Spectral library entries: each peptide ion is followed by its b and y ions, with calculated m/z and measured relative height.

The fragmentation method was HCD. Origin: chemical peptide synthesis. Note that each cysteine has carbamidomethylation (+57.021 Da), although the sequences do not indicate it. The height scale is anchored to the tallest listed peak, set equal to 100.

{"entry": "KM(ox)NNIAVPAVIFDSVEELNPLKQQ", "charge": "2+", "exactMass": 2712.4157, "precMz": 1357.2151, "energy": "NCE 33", "ions": {"147.076": [1, "y1"],"275.135": [6, "y2"],"276.138": [8, "b2"],"390.181": [4, "b3"],"403.230": [28, "y3"],"504.223": [7, "b4"],"516.314": [2, "y4"],"613.367": [57, "y5"],"617.308": [28, "b5"],"688.345": [25, "b6"],"715.379": [1, "b13^2"],"727.410": [15, "y6"],"758.895": [1, "b14^2"],"787.413": [100, "b7"],"830.433": [1, "y14^2"],"840.494": [5, "y7"],"872.951": [1, "b16^2"],"884.466": [2, "b8"],"937.472": [1, "b17^2"],"955.503": [4, "b9"],"969.536": [4, "y8"],"1054.571": [7, "b10"],"1098.579": [4, "y9"],"1099.562": [2, "b20^2"],"1167.655": [4, "b11"],"1197.647": [1, "y10"],"1220.151": [1, "b22^2"],"1284.181": [1, "b23^2"],"1284.679": [9, "y11"]}}

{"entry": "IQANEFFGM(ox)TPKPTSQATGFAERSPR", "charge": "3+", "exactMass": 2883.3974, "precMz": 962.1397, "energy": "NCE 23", "ions": {"242.150": [43, "b2"],"258.156": [15, "y4^2"],"313.187": [15, "b3"],"427.230": [10, "b4"],"510.765": [6, "y9^2"],"556.273": [21, "b5"],"653.829": [9, "y12^2"],"703.341": [9, "b6"],"752.879": [44, "y14^2"],"833.401": [7, "b15^2"],"865.453": [55, "y16^2"],"907.431": [9, "b8"],"915.977": [42, "y17^2"],"989.494": [10, "y18^2"],"1018.005": [78, "y19^2"],"1091.539": [72, "y20^2"],"1091.559": [72, "y10"],"1165.073": [60, "y21^2"],"1229.595": [11, "y22^2"],"1286.616": [35, "y23^2"],"1322.135": [100, "y24^2"]}}

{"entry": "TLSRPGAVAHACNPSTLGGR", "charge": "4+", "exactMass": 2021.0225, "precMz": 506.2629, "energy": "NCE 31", "ions": {"175.119": [6, "y1"],"201.627": [3, "y4^2"],"215.139": [12, "b2"],"232.140": [2, "y2"],"289.162": [43, "y3"],"344.193": [8, "y7^2"],"402.246": [29, "y4"],"407.877": [2, "b12^3"],"445.891": [3, "b13^3"],"458.272": [4, "b4"],"495.778": [7, "b10^2"],"503.294": [61, "y5"],"531.296": [8, "b11^2"],"574.294": [1, "y17^3"],"585.278": [1, "y11^2"],"590.326": [11, "y6"],"597.637": [10, "b18^3"],"603.304": [37, "y18^3"],"611.311": [15, "b12^2"],"640.999": [7, "y19^3"],"668.333": [100, "b13^2"],"683.383": [4, "b7"],"687.378": [9, "y7"],"716.859": [2, "b14^2"],"734.360": [1, "y15^2"],"760.375": [3, "b15^2"],"782.452": [4, "b8"],"782.886": [3, "y16^2"],"801.421": [2, "y8"],"810.899": [2, "b16^2"],"853.489": [8, "b9"],"961.452": [3, "y9"],"990.548": [3, "b10"],"1032.489": [2, "y10"],"1061.585": [2, "b11"]}}

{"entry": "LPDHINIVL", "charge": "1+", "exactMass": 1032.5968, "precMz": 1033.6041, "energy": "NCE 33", "ions": {"463.230": [83, "b4"],"576.314": [62, "b5"],"690.357": [100, "b6"],"708.440": [10, "y6"],"803.441": [75, "b7"],"902.509": [45, "b8"],"920.520": [11, "y8"]}}

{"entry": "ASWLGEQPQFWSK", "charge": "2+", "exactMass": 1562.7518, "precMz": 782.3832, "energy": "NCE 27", "ions": {"147.113": [4, "y1"],"159.076": [2, "b2"],"234.145": [22, "y2"],"345.156": [46, "b3"],"396.706": [1, "y6^2"],"420.224": [20, "y3"],"458.240": [13, "b4"],"460.735": [1, "y7^2"],"515.261": [4, "b5"],"525.256": [1, "y8^2"],"553.767": [1, "y9^2"],"567.293": [13, "y4"],"610.309": [6, "y10^2"],"644.304": [6, "b6"],"695.351": [4, "y5"],"703.349": [11, "y11^2"],"746.865": [1, "y12^2"],"772.362": [7, "b7"],"792.404": [72, "y6"],"869.415": [1, "b8"],"920.462": [12, "y7"],"997.474": [1, "b9"],"1049.505": [14, "y8"],"1106.526": [100, "y9"],"1144.542": [3, "b10"],"1219.611": [26, "y10"],"1330.621": [2, "b11"],"1405.690": [1, "y11"],"1417.654": [1, "b12"]}}